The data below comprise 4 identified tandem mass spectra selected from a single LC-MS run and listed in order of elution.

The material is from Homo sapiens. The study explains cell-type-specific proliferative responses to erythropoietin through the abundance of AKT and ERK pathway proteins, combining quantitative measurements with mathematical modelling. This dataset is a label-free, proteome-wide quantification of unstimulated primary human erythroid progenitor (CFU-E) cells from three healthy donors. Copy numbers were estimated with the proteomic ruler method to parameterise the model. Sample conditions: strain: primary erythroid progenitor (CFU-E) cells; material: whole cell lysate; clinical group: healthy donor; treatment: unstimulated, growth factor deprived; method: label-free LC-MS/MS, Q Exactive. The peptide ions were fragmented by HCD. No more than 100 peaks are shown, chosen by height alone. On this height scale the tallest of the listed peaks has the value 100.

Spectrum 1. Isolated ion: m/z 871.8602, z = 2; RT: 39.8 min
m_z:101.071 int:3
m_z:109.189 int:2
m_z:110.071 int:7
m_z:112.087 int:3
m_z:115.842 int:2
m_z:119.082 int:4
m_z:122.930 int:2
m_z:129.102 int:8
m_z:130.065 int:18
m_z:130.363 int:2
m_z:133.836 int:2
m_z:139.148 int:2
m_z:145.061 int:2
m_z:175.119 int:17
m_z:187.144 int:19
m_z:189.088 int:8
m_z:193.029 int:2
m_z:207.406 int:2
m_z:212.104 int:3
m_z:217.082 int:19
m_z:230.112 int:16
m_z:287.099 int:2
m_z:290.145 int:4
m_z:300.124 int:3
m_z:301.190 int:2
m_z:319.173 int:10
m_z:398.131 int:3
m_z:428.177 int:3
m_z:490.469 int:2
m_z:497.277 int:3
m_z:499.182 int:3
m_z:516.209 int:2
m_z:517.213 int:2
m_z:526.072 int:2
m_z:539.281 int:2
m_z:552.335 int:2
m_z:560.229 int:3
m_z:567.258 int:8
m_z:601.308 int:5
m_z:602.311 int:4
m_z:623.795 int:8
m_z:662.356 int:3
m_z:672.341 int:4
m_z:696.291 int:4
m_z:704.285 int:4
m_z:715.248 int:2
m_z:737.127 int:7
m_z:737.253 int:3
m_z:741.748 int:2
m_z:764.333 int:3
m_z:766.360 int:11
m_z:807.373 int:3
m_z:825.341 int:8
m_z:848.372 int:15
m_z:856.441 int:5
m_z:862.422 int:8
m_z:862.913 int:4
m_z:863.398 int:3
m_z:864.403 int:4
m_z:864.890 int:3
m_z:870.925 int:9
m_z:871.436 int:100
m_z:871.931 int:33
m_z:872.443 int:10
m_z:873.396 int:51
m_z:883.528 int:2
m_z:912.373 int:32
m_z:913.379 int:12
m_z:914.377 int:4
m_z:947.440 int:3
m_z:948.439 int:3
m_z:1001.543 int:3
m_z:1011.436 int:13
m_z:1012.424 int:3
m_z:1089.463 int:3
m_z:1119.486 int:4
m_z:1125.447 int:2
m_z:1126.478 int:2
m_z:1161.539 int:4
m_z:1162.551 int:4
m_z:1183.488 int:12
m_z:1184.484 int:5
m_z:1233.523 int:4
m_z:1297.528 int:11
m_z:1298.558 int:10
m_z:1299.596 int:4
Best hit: SETQNGDVSEETM[+15.9949]GSR
ID confidence: 99%
Modified residues: oxidation on M13
Precursor neutral mass: 1741.706 Da
Peak annotations:
imm Q 101.071
imm R-NH3 112.087
y1 175.119
a2 189.088
b2 217.082
NGD internal 287.099
b3-H2O 300.124
y3 319.173
b4-H2O 428.177
b5 560.229
y5 567.258
y6 696.291
y13-H2O++ 704.285
b7-NH3 715.248
y7 825.341
y8-CH4SO 848.372
y8 912.373
y8 isotope 913.379
y8 2nd isotope 914.377
y9-CH4SO 947.440
y9-CH4SO isotope 948.439
y9 1011.436
y11-CH4SO 1119.486
y10 1126.478
y11 1183.488
y11 isotope 1184.484
y12 1297.528

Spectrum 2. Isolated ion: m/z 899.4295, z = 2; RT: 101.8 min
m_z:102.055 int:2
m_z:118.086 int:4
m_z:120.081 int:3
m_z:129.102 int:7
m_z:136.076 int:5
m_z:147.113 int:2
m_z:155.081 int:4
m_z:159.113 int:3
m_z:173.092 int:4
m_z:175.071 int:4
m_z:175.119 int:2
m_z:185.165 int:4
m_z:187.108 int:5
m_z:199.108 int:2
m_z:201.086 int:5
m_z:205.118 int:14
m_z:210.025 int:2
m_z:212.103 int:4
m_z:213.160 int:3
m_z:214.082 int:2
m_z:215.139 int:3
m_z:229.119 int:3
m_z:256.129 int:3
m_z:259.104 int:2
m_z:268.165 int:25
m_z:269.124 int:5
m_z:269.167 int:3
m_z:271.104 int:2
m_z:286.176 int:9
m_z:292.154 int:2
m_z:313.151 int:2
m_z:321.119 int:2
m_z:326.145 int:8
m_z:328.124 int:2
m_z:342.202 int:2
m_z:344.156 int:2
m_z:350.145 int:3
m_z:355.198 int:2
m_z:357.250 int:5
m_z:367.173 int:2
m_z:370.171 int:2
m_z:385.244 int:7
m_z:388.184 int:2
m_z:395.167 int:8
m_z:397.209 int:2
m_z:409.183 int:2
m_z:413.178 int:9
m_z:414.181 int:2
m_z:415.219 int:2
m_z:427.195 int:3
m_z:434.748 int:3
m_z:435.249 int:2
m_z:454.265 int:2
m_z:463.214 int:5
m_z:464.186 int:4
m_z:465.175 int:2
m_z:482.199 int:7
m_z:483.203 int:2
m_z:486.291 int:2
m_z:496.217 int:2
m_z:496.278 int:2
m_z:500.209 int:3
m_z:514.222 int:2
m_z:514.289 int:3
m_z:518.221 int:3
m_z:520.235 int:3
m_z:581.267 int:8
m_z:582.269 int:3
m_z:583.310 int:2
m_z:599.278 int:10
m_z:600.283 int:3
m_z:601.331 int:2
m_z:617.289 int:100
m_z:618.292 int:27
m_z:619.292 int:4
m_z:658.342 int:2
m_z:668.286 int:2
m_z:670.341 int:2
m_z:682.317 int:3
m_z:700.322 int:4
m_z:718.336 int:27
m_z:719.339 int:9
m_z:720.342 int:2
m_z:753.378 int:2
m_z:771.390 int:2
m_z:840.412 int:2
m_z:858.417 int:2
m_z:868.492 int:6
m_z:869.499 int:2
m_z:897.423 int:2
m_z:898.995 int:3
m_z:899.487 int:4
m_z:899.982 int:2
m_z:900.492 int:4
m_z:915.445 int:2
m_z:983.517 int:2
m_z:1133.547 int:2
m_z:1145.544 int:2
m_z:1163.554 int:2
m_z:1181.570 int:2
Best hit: ATLVESSTSGFTPGGGGSSV
ID confidence: 99%
Modified residues: none
Precursor neutral mass: 1796.844 Da
Peak annotations:
imm E 102.055
y1 118.086
imm F 120.081
b2-H2O 155.081
b2 173.092
SS internal 175.071
LV-CO internal 185.165
y2-H2O 187.108
TP internal 199.108
y2 205.118
PGG internal 212.103
LV internal 213.160
TL internal 215.139
VE internal 229.119
TPG internal 256.129
GGGS internal 259.104
b3-H2O 268.165
PGGG internal 269.124
b3-H2O isotope 269.167
b3 286.176
y3 292.154
TPGG internal 313.151
PGGGG internal 326.145
LVE internal 342.202
a4 357.250
b4 385.244
y5-H2O 388.184
PGGGGS internal 413.178
PGGGGS internal isotope 414.181
y6 463.214
a5 486.291
b5-H2O 496.278
b5 514.289
y7 520.235
b6-H2O 583.310
y8-H2O 599.278
y8-H2O isotope 600.283
y8 617.289
y8 isotope 618.292
y8 2nd isotope 619.292
b7-H2O 670.341
y9-H2O 700.322
y9 718.336
y9 isotope 719.339
y9 2nd isotope 720.342
b8-H2O 771.390
b9-H2O 858.417
b10-H2O 915.445
b12-H2O 1163.554
b12 1181.570

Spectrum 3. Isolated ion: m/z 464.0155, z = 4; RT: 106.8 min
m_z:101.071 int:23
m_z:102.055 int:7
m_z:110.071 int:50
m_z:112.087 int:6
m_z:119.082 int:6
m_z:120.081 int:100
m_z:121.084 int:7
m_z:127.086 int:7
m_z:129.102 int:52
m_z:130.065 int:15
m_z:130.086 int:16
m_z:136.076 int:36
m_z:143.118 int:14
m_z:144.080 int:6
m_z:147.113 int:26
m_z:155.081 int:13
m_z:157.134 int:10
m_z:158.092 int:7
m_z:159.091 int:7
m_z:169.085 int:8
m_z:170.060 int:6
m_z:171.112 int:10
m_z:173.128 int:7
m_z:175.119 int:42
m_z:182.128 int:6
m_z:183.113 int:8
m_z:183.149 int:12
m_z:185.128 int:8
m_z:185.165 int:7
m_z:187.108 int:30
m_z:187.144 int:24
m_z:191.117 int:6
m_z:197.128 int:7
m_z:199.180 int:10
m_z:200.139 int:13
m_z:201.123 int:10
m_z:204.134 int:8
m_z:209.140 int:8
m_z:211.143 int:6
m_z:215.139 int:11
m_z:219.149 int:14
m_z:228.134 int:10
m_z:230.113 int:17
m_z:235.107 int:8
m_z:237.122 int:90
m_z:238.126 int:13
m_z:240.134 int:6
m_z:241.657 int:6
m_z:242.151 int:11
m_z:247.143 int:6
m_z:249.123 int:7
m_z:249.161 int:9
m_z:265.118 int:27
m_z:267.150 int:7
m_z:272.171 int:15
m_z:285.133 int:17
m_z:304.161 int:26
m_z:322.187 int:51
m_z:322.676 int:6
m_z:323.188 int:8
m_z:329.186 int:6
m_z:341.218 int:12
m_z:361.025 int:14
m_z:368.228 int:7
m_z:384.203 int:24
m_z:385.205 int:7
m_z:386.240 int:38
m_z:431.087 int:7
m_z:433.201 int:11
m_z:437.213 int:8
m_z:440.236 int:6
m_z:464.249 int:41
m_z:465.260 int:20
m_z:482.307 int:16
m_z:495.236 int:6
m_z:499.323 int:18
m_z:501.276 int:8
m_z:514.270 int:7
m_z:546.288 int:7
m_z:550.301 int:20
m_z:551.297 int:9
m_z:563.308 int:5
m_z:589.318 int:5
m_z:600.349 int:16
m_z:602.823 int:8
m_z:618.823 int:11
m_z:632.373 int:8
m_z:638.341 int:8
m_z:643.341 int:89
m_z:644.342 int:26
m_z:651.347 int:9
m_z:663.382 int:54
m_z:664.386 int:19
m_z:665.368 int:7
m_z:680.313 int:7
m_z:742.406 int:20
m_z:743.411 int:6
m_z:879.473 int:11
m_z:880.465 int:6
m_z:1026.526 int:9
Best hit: KASVITQVFHVPLEER
ID confidence: 99%
Modified residues: none
Precursor neutral mass: 1852.033 Da
Peak annotations:
imm Q 101.071
imm E 102.055
imm H 110.071
imm R-NH3 112.087
imm F 120.081
imm F isotope 121.084
y1-NH3 158.092
y1 175.119
b2-H2O 182.128
b2-NH3 183.113
b2 200.139
y2 304.161
b4-H2O 368.228
VFH internal 384.203
VFH internal isotope 385.205
b4 386.240
y3 433.201
y7++ 440.236
b5 499.323
y4 546.288
y9++ 563.308
y10-NH3++ 618.823
y5 643.341
y5 isotope 644.342
y6 742.406
y6 isotope 743.411
y7 879.473
y8 1026.526

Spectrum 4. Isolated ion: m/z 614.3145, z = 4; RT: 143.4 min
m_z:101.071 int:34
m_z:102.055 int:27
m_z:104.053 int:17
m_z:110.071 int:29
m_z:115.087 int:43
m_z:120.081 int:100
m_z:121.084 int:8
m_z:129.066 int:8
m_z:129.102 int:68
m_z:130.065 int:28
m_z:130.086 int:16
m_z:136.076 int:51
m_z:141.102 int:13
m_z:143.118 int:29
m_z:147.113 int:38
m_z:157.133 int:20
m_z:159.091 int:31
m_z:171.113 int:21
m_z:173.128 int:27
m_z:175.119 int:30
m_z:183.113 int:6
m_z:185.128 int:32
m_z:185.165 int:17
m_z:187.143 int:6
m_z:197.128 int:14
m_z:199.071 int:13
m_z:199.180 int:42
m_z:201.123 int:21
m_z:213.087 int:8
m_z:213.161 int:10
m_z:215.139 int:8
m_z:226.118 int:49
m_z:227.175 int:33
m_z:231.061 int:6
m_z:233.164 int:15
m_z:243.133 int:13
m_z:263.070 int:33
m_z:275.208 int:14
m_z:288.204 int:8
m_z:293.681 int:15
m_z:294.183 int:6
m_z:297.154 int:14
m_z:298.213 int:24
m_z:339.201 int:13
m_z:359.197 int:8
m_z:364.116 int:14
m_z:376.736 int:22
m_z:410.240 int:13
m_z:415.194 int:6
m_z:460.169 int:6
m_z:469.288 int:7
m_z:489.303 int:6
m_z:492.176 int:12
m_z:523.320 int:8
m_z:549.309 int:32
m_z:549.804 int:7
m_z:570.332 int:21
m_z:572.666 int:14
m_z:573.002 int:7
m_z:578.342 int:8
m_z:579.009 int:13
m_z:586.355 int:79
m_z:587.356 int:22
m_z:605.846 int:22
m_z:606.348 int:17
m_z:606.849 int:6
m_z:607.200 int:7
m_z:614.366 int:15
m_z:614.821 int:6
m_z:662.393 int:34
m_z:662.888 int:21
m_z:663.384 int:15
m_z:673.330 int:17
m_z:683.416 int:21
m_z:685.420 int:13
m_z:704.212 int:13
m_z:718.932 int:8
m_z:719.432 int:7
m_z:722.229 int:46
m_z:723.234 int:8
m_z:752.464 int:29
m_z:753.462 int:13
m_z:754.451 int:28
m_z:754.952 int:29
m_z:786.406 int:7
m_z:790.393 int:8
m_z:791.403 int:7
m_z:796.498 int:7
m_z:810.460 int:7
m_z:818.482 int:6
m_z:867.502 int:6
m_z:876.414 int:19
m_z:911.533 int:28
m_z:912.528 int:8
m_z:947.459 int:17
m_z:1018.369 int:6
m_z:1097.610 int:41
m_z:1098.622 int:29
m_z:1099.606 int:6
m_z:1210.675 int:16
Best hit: M[+15.9949]DTQDDPQAIIIWDILTGHKK
ID confidence: 99%
Modified residues: oxidation on M1
Precursor neutral mass: 2453.229 Da
Peak annotations:
imm Q 101.071
imm M 104.053
imm H 110.071
y1-H2O 129.102
y1-NH3 130.086
y1 147.113
imm W 159.091
b2-CH4SO 199.071
b2 263.070
y2 275.208
PQA internal 297.154
AII internal 298.213
b3 364.116
PQAI internal 410.240
IWD internal 415.194
DTQD internal 460.169
y4 469.288
b4 492.176
PQAII internal 523.320
y9++ 549.309
y5 570.332
y15+++ 578.342
y10++ 605.846
y10++ isotope 606.348
y10++ 2nd isotope 606.849
b5 607.200
y11++ 662.393
y6 683.416
b6-H2O 704.212
y12++ 718.932
y12++ isotope 719.432
b6 722.229
b6 isotope 723.234
y13++ 754.451
y13++ isotope 754.952
y7 796.498
y14++ 818.482
y8 911.533
y8 isotope 912.528
b9 1018.369
y9 1097.610
y9 isotope 1098.622